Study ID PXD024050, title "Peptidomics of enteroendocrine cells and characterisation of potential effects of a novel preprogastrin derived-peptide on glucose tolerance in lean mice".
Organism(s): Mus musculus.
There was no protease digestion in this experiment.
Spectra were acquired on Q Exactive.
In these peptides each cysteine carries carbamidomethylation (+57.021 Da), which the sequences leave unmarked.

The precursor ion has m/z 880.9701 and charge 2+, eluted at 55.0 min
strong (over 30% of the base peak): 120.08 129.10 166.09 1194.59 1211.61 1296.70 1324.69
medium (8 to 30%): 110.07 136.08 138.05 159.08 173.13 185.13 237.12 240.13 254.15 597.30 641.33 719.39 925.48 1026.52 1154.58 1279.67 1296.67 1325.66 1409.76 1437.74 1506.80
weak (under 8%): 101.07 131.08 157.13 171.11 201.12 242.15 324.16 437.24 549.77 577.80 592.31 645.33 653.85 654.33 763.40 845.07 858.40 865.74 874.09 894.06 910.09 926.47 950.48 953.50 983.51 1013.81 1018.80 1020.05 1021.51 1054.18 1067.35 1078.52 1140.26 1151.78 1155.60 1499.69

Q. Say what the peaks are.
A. 166.09 (y1 +F), 237.12 (y2 +A), 324.16 (y3 +S), 437.24 (y4 +I), 950.48 (y9), 185.13 (b2 +LA), 641.33 (b6), 925.48 (b9 +LGN), 1026.52 (b10 +T), 1154.58 (b11 +Q), 577.80 (b11^2+), 1211.61 (b12 +G), 1324.69 (b13 +I), 719.39 (b14^2+ +I), 1194.59 (b12-NH3), 597.30 (b12-H2O^2+), 653.85 (b13-H2O^2+), 654.33 (b13-NH3^2+), 1506.80 (b15-H2O), 157.13 (a2), 1296.70 (a13), 131.08 (SA-CO internal), 159.08 (SA internal), 171.11 (LG internal), 173.13 (IS-CO internal), 201.12 (IS internal), 101.07 (immonium Q), 120.08 (immonium F)

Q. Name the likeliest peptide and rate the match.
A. LAENGRLGNTQGIISAF (confident)

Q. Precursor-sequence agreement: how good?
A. The error is +2.2 ppm, given a calculated m/z of 880.9681.

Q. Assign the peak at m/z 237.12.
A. m/z 237.12 is due to y2, that is, the last 2 residues (AF), charge 1+.

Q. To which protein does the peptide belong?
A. ATP synthase peripheral stalk subunit OSCP, mitochondrial (Atp5po, Q9DB20), residues 112 to 128.

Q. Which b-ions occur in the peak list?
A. b2, b6, b9, b10, b11, b12, b13 and b14.